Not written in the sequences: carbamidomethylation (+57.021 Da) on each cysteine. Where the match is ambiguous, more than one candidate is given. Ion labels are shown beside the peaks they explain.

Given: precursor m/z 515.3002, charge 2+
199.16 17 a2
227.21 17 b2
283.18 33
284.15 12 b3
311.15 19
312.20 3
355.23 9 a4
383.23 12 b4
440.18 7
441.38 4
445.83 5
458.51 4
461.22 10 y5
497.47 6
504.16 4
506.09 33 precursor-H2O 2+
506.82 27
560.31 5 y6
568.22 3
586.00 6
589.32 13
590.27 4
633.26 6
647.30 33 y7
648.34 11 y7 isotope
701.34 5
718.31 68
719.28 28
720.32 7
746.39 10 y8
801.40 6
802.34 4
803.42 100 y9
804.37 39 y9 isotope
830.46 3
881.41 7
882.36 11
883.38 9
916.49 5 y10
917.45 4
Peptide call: IIGVSVDAAGK
Probability correct: 99%
Also possible: none
Modifications: none | Monoisotopic mass: 1028.5866 Da | Bond coverage: 6 of 10 | Protein match: Glycine cleavage system P protein (KP509_33G048300, A0A8T2QQG9) | Order not shown by the fragments: D7-K11

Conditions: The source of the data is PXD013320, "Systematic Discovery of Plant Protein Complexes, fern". Biological source: Ceratopteris richardii. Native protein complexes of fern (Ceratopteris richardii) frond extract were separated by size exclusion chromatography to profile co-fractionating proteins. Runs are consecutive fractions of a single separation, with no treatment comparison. The sample: run type: fraction series; material: frond extract; extract: native extract, size exclusion chromatography. The digestion used trypsin. The instrument used was Orbitrap Fusion. Fragment tolerance: 0.5 m/z.